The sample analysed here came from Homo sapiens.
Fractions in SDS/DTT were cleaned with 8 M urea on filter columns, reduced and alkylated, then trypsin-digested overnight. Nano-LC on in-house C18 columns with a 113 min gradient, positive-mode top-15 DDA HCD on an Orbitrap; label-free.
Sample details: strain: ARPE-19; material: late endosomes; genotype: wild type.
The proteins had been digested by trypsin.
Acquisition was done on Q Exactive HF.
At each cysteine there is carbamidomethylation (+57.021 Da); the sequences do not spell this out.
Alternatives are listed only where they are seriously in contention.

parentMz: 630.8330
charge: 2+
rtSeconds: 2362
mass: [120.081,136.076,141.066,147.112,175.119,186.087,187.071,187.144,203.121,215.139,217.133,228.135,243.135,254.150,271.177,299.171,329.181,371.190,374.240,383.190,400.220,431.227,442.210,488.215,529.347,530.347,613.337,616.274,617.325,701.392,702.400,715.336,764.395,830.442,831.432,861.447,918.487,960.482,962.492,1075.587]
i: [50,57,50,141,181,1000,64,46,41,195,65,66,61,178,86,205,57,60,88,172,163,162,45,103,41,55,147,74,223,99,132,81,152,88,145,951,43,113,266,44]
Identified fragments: 147.112 [y1 +K]; 374.240 [y3 +QV]; 617.325 [y6 +GAD]; 764.395 [y7 +F]; 861.447 [y8 +P]; 431.227 [y8^2+]; 962.492 [y9 +T]; 1075.587 [y10 +I]; 186.087 [b2 +AN]; 299.171 [b3 +I]; 400.220 [b4 +T]; 383.190 [b4-NH3]; 271.177 [a3]; 187.071 [internal AD]; 187.144 [internal IT-CO]; 215.139 [internal IT]; 228.135 [internal NI]; 329.181 [internal NIT]; 488.215 [internal PFGAD]; 616.274 [internal PFGADQ]; 120.081 [F immonium]
Likeliest peptide: ANITPFGADQVK
Reliability: confident, 99%
Runners-up: none
Calculated mass: 1259.6510 Da
Matched intensity: 72%
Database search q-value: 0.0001
Neutral mass: 1259.651 Da